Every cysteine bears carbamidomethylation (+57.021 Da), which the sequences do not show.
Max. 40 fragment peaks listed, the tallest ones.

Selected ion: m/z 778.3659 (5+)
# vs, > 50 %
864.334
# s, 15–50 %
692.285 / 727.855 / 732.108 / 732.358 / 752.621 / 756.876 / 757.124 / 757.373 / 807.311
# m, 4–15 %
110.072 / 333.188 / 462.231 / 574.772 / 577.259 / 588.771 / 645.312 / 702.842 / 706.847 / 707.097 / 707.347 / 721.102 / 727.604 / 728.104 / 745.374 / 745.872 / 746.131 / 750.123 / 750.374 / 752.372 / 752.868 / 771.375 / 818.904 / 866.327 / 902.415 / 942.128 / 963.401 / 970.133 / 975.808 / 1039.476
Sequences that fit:
1) ELGRNGGSMHHLSLFFTGHRKMSGADTVGDDDEASR (90%)
Modified residues: none
Calculated mass: 3886.7864 Da
Precursor error: +1.7 ppm
Explained intensity: 49%
Bond coverage: 15 of 35
Taxon: Homo sapiens
Fragment annotation: 333.19 [y3 +ASR], 462.23 [y4 +E], 577.26 [y5 +D], 692.29 [y6 +D], 807.31 [y7 +D], 864.33 [y8 +G], 963.40 [y9 +V], 771.38 [b8], 902.42 [b9 +M], 1039.48 [b10 +H], 588.77 [b11(2+) +H], 645.31 [b12(2+) +L], 745.37 [b14(2+) +SL], 818.90 [b15(2+) +F], 942.13 [b26(3+)], 975.81 [b27(3+) +T], 110.07 [immonium H], 745.87 [b14(2+) M+1]

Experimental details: The biological material was derived from Homo sapiens. Enzyme: trypsin. These are HCD spectra.